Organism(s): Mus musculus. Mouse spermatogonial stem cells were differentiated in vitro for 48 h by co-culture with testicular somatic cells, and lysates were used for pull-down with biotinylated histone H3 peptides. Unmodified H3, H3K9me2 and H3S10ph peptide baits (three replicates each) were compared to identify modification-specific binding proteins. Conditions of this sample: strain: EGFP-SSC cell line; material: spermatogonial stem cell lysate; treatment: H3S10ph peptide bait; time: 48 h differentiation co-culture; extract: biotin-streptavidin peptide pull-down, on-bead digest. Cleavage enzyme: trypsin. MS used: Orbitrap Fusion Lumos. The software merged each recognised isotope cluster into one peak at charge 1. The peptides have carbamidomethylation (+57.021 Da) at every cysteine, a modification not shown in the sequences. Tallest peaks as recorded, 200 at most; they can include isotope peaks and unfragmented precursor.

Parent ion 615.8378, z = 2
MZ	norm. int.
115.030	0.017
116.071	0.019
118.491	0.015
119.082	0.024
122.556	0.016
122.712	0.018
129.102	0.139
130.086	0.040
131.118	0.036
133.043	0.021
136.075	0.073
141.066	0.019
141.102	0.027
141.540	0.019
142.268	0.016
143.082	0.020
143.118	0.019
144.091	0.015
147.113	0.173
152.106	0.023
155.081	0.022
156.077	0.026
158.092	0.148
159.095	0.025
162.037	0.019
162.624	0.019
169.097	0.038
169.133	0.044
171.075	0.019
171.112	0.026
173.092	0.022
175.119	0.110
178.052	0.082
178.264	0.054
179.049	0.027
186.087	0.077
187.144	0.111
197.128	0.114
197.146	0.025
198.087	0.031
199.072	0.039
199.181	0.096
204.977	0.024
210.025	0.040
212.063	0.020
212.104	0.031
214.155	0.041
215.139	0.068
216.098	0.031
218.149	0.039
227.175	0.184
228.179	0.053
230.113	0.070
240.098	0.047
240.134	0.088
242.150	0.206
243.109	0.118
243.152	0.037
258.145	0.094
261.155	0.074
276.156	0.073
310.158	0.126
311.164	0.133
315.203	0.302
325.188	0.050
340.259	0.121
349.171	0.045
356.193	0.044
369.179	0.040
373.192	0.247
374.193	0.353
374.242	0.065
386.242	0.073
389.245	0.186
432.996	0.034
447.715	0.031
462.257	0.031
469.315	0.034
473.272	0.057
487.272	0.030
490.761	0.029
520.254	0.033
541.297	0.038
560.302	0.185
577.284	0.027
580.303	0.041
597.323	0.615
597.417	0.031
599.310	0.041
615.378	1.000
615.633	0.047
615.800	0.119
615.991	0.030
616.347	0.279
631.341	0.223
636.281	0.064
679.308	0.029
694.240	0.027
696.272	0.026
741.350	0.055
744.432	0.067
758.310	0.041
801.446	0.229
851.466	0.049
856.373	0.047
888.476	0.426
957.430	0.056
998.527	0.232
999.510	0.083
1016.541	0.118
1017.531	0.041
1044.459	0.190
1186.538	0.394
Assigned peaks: 888.476 (y10), 315.203 (y3), 998.527 (y11-H2O), 801.446 (y9), 631.341 (y7), 242.150 (int GLA), 560.302 (y6), 147.113 (y1), 129.102 (y1-H2O), 1016.541 (y11), 197.128 (b2-H2O), 187.144 (a2), 258.145 (int SGL), 240.134 (int APA), 999.510 (y11-NH3), 386.242 (y4), 215.139 (b2), 744.432 (y8), 473.272 (y5), 325.188 (b3-H2O), 130.086 (y1-NH3), 218.149 (y2), 243.152 (int GLA isotope)
Assignment: LTQSGLASSAPAK, probability 0.99
Formula: C52H91N15O19
Precursor error: -0.4 ppm
Matched intensity: 31%
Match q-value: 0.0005
Organism: Mus musculus
Measured neutral mass: 1229.661 Da
Specificity: one end was not made by the enzyme
Order not fixed by the main ion series: L1-T2